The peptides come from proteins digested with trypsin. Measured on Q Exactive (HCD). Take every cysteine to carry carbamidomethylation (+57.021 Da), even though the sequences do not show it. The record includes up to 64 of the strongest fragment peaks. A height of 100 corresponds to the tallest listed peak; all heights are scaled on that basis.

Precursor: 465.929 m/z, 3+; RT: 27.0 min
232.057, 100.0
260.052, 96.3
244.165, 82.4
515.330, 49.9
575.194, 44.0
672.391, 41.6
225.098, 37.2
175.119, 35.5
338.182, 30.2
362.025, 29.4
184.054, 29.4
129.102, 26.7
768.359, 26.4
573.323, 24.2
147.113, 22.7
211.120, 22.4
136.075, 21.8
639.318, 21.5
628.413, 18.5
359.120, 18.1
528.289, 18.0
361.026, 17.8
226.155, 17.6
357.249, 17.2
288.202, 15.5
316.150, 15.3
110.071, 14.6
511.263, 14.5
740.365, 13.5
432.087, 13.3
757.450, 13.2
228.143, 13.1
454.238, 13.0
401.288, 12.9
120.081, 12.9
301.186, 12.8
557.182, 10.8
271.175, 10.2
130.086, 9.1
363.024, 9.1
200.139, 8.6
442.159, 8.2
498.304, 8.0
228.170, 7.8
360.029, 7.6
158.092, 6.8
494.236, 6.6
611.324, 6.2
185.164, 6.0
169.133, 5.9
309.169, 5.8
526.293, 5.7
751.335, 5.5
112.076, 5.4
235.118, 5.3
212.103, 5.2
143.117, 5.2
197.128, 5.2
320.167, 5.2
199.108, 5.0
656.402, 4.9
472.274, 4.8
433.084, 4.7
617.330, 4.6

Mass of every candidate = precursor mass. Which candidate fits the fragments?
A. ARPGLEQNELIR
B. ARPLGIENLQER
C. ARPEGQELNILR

C, ARPEGQELNILR. The counts of b and y ions that match are 5 for A, 3 for B and 13 for C.

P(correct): 99%
Annotated peaks:
mz,ion
158.092,y1-NH3
175.119,y1
211.120,b2-NH3
228.143,b2
271.175,y2-NH3
288.202,y2
320.167,b6++
401.288,y3
454.238,b4
494.236,b5-NH3
498.304,y4-NH3
511.263,b5
515.330,y4
611.324,b11++
628.413,y5
639.318,b6
740.365,a7
751.335,b7-NH3
757.450,y6
768.359,b7